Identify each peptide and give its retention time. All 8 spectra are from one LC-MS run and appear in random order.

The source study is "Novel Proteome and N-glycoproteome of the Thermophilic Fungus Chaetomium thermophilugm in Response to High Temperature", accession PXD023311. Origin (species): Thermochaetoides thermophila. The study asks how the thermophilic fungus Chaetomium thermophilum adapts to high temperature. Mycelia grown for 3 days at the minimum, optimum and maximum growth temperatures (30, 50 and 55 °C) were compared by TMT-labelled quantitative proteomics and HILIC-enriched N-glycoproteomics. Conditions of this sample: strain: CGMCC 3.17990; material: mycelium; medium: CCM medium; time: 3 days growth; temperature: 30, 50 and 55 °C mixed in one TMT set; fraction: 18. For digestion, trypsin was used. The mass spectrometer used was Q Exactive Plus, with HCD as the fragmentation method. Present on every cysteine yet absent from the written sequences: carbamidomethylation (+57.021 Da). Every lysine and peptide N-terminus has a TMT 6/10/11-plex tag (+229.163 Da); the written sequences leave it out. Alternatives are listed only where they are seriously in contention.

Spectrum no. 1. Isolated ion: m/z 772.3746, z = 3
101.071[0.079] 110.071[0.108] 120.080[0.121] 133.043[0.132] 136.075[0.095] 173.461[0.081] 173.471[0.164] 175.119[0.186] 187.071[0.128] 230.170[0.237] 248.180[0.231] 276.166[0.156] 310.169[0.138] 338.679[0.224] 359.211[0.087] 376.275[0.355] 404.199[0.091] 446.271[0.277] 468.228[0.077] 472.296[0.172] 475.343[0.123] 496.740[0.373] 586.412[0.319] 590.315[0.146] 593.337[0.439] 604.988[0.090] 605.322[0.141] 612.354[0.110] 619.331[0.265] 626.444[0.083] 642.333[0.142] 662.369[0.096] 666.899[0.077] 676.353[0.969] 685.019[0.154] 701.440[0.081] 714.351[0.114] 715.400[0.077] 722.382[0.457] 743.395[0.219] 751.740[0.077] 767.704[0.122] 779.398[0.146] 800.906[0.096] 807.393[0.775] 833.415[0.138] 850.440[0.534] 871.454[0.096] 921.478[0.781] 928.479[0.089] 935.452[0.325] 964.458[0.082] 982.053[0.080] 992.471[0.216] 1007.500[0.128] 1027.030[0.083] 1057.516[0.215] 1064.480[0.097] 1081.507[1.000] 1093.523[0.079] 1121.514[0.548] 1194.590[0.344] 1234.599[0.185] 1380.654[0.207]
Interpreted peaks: y(1) = 175.119, y(2) = 276.166, y(4) = 446.271, y(5) = 593.337, y(6) = 722.382, y(7) = 850.440, y(8) = 921.478, y(9) = 1081.507, y(10) = 1194.590, y(12) = 1380.654, b(1) = 359.211, b(2) = 472.296, b(3) = 619.331, b(4) = 676.353, b(5) = 807.393, b(6) = 935.452, b(7) = 992.471, b(8) = 1121.514, b(9) = 1234.599, y(7)-NH3 = 833.415, y(9)-NH3 = 1064.480, b(4)-CH4SO = 612.354, b(5)-CH4SO = 743.395, b(6)-CH4SO = 871.454, b(7)-CH4SO = 928.479, b(8)-CH4SO = 1057.516, a(5) = 779.398, a(8) = 1093.523, internal GE = 187.071, imm Q = 101.071, imm F = 120.080, imm C(cam) = 133.043, cleaved tag = 230.170
Candidate: ELM[Oxidation]GMQGELCAQEFGLTR
Match confidence: 0.99
Alternative assignments: none
Retention time: 27.7 min

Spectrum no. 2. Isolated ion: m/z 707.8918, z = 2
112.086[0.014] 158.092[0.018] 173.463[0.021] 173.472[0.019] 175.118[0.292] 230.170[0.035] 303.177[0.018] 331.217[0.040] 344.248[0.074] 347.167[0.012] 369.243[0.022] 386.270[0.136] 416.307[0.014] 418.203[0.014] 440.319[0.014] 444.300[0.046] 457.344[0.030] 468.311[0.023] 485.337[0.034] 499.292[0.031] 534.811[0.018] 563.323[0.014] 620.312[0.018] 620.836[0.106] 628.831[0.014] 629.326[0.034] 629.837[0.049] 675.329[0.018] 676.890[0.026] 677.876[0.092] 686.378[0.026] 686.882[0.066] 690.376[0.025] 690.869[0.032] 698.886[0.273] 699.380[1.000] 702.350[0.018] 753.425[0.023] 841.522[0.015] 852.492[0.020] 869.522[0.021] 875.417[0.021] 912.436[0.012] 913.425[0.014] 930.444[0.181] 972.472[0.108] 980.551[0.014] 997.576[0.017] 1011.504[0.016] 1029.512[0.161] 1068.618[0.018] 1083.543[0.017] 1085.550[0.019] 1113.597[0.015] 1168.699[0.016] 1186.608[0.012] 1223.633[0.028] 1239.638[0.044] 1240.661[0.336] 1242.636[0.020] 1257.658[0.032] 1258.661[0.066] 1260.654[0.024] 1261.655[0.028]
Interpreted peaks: y(1) = 175.118, y(3) = 347.167, y(4) = 418.203, y(7) = 702.350, y(9) = 930.444, y(10) = 1029.512, b(1) = 386.270, b(2) = 485.337, b(6) = 869.522, b(7) = 997.576, b(7)++ = 499.292, b(8) = 1068.618, b(8)++ = 534.811, b(9)++ = 563.323, b(10) = 1240.661, b(10)++ = 620.836, y(1)-NH3 = 158.092, y(9)-H2O = 912.436, y(9)-NH3 = 913.425, y(10)-H2O = 1011.504, b(2)-NH3 = 468.311, b(5)-NH3 = 753.425, b(6)-NH3 = 852.492, b(7)-NH3 = 980.551, b(10)-NH3 = 1223.633, a(2) = 457.344, a(6) = 841.522, p-H2O++ = 698.886, p-NH3++ = 699.380, imm R-NH3 = 112.086, cleaved tag = 230.170
Candidate: RVPMGVQAGDR
Match confidence: 0.99
Alternative assignments: none
Probably mixed in: TLPPGTTSEQR, 2+, precursor 708.39. Ions: y(2) = 303.177, b(2) = 444.300, y(8) = 875.417, y(9) = 972.472, y(10) = 1085.550, b(9) = 1113.597
Retention time: 10.7 min

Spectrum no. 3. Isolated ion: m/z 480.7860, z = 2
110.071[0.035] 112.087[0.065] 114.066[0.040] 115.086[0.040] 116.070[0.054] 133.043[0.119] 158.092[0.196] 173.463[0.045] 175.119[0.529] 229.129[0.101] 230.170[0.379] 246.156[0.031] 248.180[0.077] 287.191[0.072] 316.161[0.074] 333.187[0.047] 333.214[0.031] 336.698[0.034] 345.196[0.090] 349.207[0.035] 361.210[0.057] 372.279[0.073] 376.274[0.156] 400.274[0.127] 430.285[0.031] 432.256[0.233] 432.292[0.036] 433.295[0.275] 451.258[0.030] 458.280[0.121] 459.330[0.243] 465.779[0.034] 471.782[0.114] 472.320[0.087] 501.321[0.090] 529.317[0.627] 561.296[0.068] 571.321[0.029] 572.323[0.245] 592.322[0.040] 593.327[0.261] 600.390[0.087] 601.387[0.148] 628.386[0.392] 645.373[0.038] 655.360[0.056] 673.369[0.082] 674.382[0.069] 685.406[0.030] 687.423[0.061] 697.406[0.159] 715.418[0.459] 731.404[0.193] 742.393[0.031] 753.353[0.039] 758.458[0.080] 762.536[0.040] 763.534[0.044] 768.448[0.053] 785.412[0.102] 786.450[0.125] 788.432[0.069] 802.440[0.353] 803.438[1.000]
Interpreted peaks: y(1) = 175.119, y(2) = 246.156, y(3) = 333.187, y(4) = 432.256, y(5) = 561.296, y(6) = 674.382, b(1) = 287.191, b(2) = 400.274, b(3) = 529.317, b(4) = 628.386, b(5) = 715.418, b(6) = 786.450, y(1)-NH3 = 158.092, y(2)-NH3 = 229.129, y(3)-NH3 = 316.161, b(5)-H2O = 697.406, b(6)-H2O = 768.448, a(2) = 372.279, a(3) = 501.321, a(4) = 600.390, a(5) = 687.423, a(6) = 758.458, p-H2O++ = 471.782, imm R-NH3 = 112.087, cleaved tag = 230.170
Candidate: GLEVSAR
Match confidence: 0.99
Alternative assignments: none
Retention time: 12.3 min

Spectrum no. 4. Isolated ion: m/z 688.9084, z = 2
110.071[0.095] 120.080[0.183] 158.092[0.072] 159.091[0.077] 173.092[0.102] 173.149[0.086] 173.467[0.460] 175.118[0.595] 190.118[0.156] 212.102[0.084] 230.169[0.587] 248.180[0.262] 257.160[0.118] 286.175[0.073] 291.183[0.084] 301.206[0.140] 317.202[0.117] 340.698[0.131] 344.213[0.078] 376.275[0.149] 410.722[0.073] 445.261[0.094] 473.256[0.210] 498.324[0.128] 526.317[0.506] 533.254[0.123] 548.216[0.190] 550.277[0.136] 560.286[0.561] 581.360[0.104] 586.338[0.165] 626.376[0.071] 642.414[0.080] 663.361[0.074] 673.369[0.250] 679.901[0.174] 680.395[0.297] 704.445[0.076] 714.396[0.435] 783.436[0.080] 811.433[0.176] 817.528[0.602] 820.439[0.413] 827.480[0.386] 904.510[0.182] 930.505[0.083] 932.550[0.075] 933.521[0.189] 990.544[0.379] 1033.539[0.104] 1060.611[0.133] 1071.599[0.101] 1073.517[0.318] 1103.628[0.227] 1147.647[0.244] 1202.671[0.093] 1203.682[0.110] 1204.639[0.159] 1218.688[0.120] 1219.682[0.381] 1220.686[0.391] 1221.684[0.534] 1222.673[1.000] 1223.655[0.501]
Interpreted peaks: y(1) = 175.118, y(6) = 704.445, y(7) = 817.528, y(8) = 932.550, y(9) = 1060.611, b(1) = 317.202, b(2) = 445.261, b(3) = 560.286, b(4) = 673.369, b(5) = 820.439, b(6) = 933.521, b(7) = 990.544, b(8) = 1103.628, y(1)-NH3 = 158.092, y(2)-NH3 = 257.160, y(6)-NH3++ = 344.213, p-H2O++ = 679.901, p-NH3++ = 680.395, imm F = 120.080, cleaved tag = 230.169
Candidate: SQDIFIGLVR
Match confidence: 0.99
Alternative assignments: none
Probably mixed in: NEIQLPFMR, 2+, precursor 688.88. Ions: b(2) = 473.256, y(4) = 550.277, b(3) = 586.338, y(5) = 663.361, b(4) = 714.396, b(5) = 827.480, y(7) = 904.510, b(7) = 1071.599
Retention time: 29.2 min

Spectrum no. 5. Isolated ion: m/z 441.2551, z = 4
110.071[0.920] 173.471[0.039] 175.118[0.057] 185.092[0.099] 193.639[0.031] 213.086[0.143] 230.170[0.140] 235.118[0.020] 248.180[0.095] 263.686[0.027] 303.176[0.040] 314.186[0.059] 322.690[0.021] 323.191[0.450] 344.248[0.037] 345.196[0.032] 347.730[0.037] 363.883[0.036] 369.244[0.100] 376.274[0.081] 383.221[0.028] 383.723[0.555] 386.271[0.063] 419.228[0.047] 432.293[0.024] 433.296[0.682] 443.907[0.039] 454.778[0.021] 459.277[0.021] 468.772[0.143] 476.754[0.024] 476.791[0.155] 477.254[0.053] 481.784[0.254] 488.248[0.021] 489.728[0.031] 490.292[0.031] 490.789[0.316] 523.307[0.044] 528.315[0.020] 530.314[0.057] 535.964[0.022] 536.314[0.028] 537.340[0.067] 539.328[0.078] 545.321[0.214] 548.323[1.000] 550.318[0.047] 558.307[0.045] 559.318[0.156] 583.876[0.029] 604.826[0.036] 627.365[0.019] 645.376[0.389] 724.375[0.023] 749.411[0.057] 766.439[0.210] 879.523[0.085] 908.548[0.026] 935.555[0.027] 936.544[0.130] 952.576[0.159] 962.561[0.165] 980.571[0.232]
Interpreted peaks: y(1) = 376.274, y(2) = 433.296, y(3) = 548.323, y(4) = 645.376, y(4)++ = 323.191, y(9)++ = 604.826, b(1) = 386.271, b(1)++ = 193.639, b(5) = 766.439, b(5)++ = 383.723, b(6) = 879.523, b(7) = 980.571, b(7)++ = 490.789, b(8)++ = 559.318, b(10)+++ = 443.907, y(3)-H2O = 530.314, y(4)-H2O = 627.365, y(4)-H2O++ = 314.186, b(5)-NH3 = 749.411, b(7)-H2O = 962.561, b(7)-H2O++ = 481.784, b(8)-H2O++ = 550.318, a(7) = 952.576, internal PD-CO = 185.092, internal PD = 213.086, internal HP = 235.118, imm H = 110.071, cleaved tag = 230.170
Candidate: RPAPDLTHPDGK
Match confidence: 0.99
Alternative assignments: none
Retention time: 10.6 min

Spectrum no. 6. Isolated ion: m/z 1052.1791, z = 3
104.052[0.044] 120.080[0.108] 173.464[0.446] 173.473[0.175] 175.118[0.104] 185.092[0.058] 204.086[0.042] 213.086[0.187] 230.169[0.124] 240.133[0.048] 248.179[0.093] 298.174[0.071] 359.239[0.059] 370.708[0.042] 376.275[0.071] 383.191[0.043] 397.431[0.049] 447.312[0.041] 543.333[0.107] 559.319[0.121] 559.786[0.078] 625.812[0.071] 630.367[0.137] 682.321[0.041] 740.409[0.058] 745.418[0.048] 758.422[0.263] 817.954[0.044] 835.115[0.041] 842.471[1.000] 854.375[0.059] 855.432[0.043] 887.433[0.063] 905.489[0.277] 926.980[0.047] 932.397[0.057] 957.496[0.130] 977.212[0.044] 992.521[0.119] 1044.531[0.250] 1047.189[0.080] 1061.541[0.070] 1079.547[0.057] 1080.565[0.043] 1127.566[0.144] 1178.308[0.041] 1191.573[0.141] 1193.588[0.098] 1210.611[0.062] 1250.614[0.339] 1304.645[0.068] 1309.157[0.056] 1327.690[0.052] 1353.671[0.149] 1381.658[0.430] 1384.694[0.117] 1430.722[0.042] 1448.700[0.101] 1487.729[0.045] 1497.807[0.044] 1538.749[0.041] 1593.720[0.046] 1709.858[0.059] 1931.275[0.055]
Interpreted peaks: y(1) = 175.118, y(3) = 359.239, y(5) = 559.319, y(7) = 745.418, y(8) = 842.471, y(9) = 957.496, y(10) = 1044.531, y(11) = 1191.573, y(12) = 1304.645, y(14) = 1448.700, y(17)++ = 887.433, b(3) = 543.333, b(4) = 630.367, b(5) = 758.422, b(6) = 905.489, b(7) = 992.521, b(8) = 1079.547, b(10) = 1193.588, b(11) = 1250.614, b(12) = 1381.658, b(14) = 1593.720, y(11)-CH4SO = 1127.566, y(14)-CH4SO = 1384.694, y(17)-CH4SO = 1709.858, y(17)-CH4SO++ = 855.432, b(5)-H2O = 740.409, b(8)-H2O = 1061.541, internal PS = 185.092, internal PD = 213.086, internal PDIG = 383.191, imm M = 104.052, imm F = 120.080, cleaved tag = 230.169
Candidate: ELASQFSSGGGMPDIGSLM[Oxidation]SDPSVAELAR
Match confidence: 0.99
Alternative assignments: none
Retention time: 31.1 min

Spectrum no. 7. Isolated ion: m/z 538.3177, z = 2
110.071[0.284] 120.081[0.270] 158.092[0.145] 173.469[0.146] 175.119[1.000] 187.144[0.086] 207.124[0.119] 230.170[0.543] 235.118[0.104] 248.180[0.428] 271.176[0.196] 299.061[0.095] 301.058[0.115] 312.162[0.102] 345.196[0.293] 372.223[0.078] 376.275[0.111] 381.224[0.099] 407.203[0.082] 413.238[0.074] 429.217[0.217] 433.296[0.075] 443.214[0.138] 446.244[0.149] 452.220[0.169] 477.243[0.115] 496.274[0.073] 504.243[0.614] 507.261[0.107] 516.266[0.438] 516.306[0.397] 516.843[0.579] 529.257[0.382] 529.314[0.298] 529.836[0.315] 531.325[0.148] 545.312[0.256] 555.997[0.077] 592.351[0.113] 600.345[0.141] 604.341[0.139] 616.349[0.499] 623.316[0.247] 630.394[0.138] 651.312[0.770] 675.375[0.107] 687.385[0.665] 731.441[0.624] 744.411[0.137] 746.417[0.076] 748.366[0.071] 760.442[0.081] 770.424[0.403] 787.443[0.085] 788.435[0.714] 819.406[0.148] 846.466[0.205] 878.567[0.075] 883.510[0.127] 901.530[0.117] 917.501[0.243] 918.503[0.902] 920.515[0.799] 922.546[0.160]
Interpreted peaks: y(1) = 175.119, y(5) = 531.325, y(6) = 630.394, y(7) = 731.441, b(1) = 345.196, b(2) = 446.244, b(3) = 545.312, b(4) = 616.349, b(5) = 687.385, b(6) = 788.435, y(1)-NH3 = 158.092, y(2)-NH3 = 271.176, y(3)-NH3 = 372.223, b(6)-H2O = 770.424, b(7)-H2O = 883.510, a(6) = 760.442, p-H2O++ = 529.314, cleaved tag = 230.170
Candidate: DTVAATIR
Match confidence: 0.99
Alternative assignments: none
Retention time: 12.6 min

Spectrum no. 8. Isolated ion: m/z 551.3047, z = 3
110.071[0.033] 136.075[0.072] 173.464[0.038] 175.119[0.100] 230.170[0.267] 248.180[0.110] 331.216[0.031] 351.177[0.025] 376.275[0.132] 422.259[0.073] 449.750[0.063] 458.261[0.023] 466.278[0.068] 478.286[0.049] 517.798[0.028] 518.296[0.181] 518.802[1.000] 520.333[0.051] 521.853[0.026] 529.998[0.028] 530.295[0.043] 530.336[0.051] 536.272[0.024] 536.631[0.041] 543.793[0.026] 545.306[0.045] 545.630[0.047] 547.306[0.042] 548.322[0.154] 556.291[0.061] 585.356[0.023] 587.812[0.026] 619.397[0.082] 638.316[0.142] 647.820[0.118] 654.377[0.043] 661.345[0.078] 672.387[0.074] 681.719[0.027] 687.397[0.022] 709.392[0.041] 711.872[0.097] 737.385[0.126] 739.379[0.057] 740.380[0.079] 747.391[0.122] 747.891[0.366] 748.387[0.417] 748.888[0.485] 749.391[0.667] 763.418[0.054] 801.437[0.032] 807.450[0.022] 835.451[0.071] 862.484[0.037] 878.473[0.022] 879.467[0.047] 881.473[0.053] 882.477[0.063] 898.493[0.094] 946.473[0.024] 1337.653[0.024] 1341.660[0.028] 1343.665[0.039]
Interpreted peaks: y(1) = 376.275, y(3) = 548.322, y(6)++ = 458.261, y(8)++ = 587.812, y(9)++ = 661.345, b(1) = 331.216, b(2) = 478.286, b(3) = 638.316, b(4) = 737.385, y(4)-NH3 = 687.397, y(5)-NH3 = 801.437, y(6)-NH3 = 898.493, y(6)-NH3++ = 449.750, b(7)-H2O++ = 543.793, a(4) = 709.392, p-H2O+++ = 545.306, p-NH3+++ = 545.630, cleaved tag = 230.170
Candidate: TFCVPNRGDK
Match confidence: 0.99
Alternative assignments: none
Retention time: 14.9 min